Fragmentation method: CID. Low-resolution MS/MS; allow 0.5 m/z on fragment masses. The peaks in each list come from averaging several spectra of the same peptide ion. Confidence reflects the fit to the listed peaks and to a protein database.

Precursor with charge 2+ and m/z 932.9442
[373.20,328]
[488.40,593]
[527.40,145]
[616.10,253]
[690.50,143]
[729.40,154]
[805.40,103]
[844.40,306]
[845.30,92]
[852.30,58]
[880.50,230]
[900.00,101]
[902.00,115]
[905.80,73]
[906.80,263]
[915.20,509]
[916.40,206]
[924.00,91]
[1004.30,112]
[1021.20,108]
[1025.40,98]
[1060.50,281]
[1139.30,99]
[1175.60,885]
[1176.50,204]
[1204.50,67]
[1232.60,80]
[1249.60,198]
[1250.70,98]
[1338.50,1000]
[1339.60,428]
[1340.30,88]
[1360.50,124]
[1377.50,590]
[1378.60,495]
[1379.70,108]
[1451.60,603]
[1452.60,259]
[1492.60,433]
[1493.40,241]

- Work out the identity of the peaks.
  373.20 y3, 488.40 y4, 616.10 y5, 729.40 y6, 844.40 y7, 1060.50 y9, 1175.60 y10, 1338.50 y11, 1451.60 y12, 527.40 b5, 690.50 b6, 805.40 b7, 1249.60 b11, 1377.50 b12, 1492.60 b13, 1232.60 b11-NH3, 1360.50 b12-NH3, 924.00 precursor-H2O++, 845.30 y7 isotope, 1176.50 y10 isotope, 1250.70 b11 isotope, 1339.60 y11 isotope, 1378.60 b12 isotope, 1452.60 y12 isotope, 1493.40 b13 isotope

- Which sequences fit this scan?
    VSNILYDESDLQDPEK | firm

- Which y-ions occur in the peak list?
  y3, y4, y5, y6, y7, y9, y10, y11 and y12.

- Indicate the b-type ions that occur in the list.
  b5, b6, b7, b11, b12 and b13.

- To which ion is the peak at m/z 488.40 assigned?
  Peak m/z 488.40 -> y4: the last 4 residues (DPEK), charge 1+.